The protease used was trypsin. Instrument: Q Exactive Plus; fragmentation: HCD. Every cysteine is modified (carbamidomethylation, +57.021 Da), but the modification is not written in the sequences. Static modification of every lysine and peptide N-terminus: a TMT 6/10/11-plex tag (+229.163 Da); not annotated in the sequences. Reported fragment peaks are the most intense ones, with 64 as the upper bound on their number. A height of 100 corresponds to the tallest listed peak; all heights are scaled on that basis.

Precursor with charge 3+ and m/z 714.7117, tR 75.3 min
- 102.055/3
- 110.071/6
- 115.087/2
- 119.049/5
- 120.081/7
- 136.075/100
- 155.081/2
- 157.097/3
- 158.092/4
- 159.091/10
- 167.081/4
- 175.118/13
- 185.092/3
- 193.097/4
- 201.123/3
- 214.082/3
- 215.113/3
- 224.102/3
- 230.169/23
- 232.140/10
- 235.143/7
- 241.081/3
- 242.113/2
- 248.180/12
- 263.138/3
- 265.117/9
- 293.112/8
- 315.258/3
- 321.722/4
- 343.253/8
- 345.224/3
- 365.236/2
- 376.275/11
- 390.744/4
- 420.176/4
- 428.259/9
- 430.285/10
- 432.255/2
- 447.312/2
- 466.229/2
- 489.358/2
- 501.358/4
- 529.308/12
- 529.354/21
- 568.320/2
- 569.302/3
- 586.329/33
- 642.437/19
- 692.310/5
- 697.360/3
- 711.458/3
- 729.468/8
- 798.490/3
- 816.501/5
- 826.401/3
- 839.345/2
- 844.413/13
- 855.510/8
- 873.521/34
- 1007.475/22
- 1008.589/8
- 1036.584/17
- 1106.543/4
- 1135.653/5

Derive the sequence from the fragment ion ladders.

Precursor neutral mass is 2141.113 Da (m/z 714.7117, charge state 3+).

For the y series, read from the C-terminus and start from water plus a proton (19.018):
y1 175.118: +156.100 = R
y2 232.140: +57.022 = G
y3 345.224: +113.084 = L/I
y4 432.255: +87.031 = S
y5 529.308: +97.053 = P
y6 586.329: +57.021 = G
y8 844.413: +258.084 = a mass that would fit E + E
y9 1007.475: +163.062 = Y
y10 1106.543: +99.068 = V
Difference between MH+ and the last y ion: 1035.58 = unidentified residues

b ladder, read from the N-terminal end, beginning with a proton (1.007):
b1 343.253: +342.246 = L/I with the terminal +229.16
b2 430.285: +87.032 = S
b3 529.354: +99.069 = V
b4 642.437: +113.083 = L/I
b5 729.468: +87.031 = S
b6 816.501: +87.033 = S
b7 873.521: +57.020 = G
b8 1036.584: +163.063 = Y
b9 1135.653: +99.069 = V

Combined: LSVLSSGYVY<gap 258.084>GPSLGR. These steps give only the mass of each gap. Read L as L or I.

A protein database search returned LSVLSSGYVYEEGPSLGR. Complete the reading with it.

EE accounts for the 258.084 gap (calc. 258.085).
Its calculated mass is 2141.121 Da, and the precursor gives 2141.113.

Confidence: 99%
Assigned peaks: E immonium (102.055), Y immonium (136.075), GP internal (155.081), PS-CO internal (157.097), y1-NH3 (158.092), PS-H2O internal (167.081), y1 (175.118), PS internal (185.092), LS internal (201.123), y2-NH3 (215.113), GPS-H2O internal (224.102), tag ion (230.169), y2 (232.140), YV-CO internal (235.143), GPS internal (242.113), YV internal (263.138), YE-CO internal (265.117), YE internal (293.112), a1 (315.258), b1 (343.253), y3 (345.224), b2 (430.285), y4 (432.255), a3 (501.358), y5 (529.308), b3 (529.354), y6-H2O (568.320), y6-NH3 (569.302), y6 (586.329), b4 (642.437), y7-H2O (697.360), b5-H2O (711.458), b5 (729.468), b6-H2O (798.490), b6 (816.501), y8-H2O (826.401), y8 (844.413), b7-H2O (855.510), b7 (873.521), y9 (1007.475), a8 (1008.589), b8 (1036.584), y10 (1106.543), b9 (1135.653)